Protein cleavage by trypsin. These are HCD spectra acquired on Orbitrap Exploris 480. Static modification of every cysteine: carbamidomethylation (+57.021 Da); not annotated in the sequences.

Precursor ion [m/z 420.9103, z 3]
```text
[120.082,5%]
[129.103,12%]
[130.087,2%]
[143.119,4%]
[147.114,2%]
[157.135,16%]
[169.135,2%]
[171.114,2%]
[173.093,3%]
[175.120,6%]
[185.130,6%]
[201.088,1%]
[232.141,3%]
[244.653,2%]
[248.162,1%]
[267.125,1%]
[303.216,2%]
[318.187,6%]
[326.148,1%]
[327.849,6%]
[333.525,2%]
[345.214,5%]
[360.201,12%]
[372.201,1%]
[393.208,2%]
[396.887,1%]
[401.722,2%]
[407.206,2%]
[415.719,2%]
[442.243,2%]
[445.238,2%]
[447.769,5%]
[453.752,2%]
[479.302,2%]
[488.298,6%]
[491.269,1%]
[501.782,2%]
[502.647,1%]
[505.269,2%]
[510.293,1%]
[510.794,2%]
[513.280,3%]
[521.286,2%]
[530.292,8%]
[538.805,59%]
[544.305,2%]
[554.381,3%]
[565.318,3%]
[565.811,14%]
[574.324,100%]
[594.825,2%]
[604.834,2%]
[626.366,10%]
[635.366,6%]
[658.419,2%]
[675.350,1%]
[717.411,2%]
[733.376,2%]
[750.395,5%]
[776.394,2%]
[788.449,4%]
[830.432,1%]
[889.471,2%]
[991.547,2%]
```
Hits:
- LAGIRDFKQGR: 0.99
Modified residues: none; Monoisotopic mass: 1259.7099 Da
Ions assigned:
```text
[120.082,5%] immonium F
[129.103,12%] ?
[130.087,2%] ?
[143.119,4%] internal GI-CO
[147.114,2%] ?
[157.135,16%] a2
[169.135,2%] ?
[171.114,2%] internal GI
[173.093,3%] ?
[175.120,6%] y1
[185.130,6%] b2
[201.088,1%] ?
[232.141,3%] y2
[244.653,2%] y4²⁺
[248.162,1%] ?
[267.125,1%] ?
[303.216,2%] ?
[318.187,6%] y5²⁺
[326.148,1%] ?
[327.849,6%] ?
[333.525,2%] ?
[345.214,5%] ?
[360.201,12%] y3
[372.201,1%] ?
[393.208,2%] ?
[396.887,1%] ?
[401.722,2%] ?
[407.206,2%] ?
[415.719,2%] ?
[442.243,2%] internal GIRD
[445.238,2%] y7-NH3²⁺
[447.769,5%] ?
[453.752,2%] y7²⁺
[479.302,2%] ?
[488.298,6%] y4
[491.269,1%] ?
[501.782,2%] y8-NH3²⁺
[502.647,1%] ?
[505.269,2%] ?
[510.293,1%] y8²⁺
[510.794,2%] y8²⁺+i
[513.280,3%] ?
[521.286,2%] ?
[530.292,8%] y9-NH3²⁺
[538.805,59%] y9²⁺
[544.305,2%] ?
[554.381,3%] ?
[565.318,3%] y10-H2O²⁺
[565.811,14%] y10-NH3²⁺
[574.324,100%] y10²⁺
[594.825,2%] ?
[604.834,2%] ?
[626.366,10%] b6
[635.366,6%] y5
[658.419,2%] ?
[675.350,1%] ?
[717.411,2%] ?
[733.376,2%] ?
[750.395,5%] y6
[776.394,2%] ?
[788.449,4%] ?
[830.432,1%] ?
[889.471,2%] y7-NH3
[991.547,2%] ?
```